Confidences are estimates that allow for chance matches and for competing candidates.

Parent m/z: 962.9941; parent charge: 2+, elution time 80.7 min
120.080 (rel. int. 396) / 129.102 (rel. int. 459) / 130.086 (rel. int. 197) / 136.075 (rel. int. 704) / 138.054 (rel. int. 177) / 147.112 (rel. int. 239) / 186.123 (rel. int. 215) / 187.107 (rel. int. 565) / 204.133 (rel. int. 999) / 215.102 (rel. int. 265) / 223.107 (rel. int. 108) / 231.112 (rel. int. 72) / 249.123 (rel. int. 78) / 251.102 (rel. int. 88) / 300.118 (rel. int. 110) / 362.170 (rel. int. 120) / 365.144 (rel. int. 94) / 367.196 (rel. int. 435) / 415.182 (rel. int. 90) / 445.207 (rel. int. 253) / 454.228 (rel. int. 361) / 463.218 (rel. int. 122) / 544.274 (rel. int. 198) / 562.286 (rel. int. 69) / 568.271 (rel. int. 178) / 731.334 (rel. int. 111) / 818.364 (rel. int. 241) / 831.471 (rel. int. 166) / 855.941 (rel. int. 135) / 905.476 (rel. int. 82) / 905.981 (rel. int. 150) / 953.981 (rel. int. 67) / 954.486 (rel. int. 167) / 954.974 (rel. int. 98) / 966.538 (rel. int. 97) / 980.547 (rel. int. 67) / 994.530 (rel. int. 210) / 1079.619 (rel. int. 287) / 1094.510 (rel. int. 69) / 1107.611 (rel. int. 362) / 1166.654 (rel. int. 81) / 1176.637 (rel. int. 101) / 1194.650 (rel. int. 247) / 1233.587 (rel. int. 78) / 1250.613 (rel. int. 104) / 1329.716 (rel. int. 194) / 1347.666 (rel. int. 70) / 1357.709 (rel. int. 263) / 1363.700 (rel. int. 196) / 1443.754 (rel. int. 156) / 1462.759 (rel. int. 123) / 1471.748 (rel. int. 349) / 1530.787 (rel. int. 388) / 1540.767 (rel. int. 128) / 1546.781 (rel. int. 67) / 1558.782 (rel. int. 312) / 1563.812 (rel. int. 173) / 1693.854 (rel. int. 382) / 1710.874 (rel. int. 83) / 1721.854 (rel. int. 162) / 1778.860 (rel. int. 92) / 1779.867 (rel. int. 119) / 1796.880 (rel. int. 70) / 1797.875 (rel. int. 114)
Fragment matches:
y1	147.112
y2	204.133
y3	367.196
y4	454.228
y5	568.271
y6	731.334
y7	818.364
y9	1094.510
y10	1250.613
y11	1363.700
y12	1462.759
y13	1563.812
y14	1710.874
y14^2+	855.941
y15^2+	905.476
b2	215.102
b3	362.170
b4	463.218
b5	562.286
b7	831.471
b8	994.530
b9	1107.611
b10	1194.650
b11	1357.709
b12	1471.748
b13	1558.782
b14	1721.854
b15	1778.860
y1-H2O	129.102
y1-NH3	130.086
y2-H2O	186.123
y10-NH3	1233.587
y13-NH3	1546.781
y14-NH3	1693.854
b4-H2O	445.207
b5-H2O	544.274
b10-H2O	1176.637
b13-H2O	1540.767
a2	187.107
a8	966.538
a9	1079.619
a10	1166.654
a11	1329.716
a12	1443.754
a13	1530.787
parent-H2O^2+	953.981
parent-NH3^2+	954.486
internal-SY-CO	223.107
internal-FT-H2O	231.112
internal-FT	249.123
internal-SY	251.102
internal-SYN	365.144
Imm-F	120.080
Imm-Y	136.075
y15^2+ M+1	905.981
b15 M+1	1779.867
Best candidate: DVFTVIRYISYNSYGK
ID confidence: 0.99
Formula: C90H133N21O26
Calculated monoisotopic mass: 1923.9731 Da
Precursor error: +0.3 ppm
Bonds covered: 15 of 15
Protein: Glutamyl aminopeptidase (ENPEP, Q07075)
Position in protein: 849-864
Species: Homo sapiens

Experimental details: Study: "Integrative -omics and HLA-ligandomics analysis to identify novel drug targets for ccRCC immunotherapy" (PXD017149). Organism(s): Homo sapiens. Sample conditions: material: tumor tissue; clinical group: clear cell renal cell carcinoma; extract: HLA class II peptides (Tü39 and L243 immunoprecipitation). Which protease was used? None; the peptides were measured undigested. Data were collected with HCD fragmentation on LTQ Orbitrap.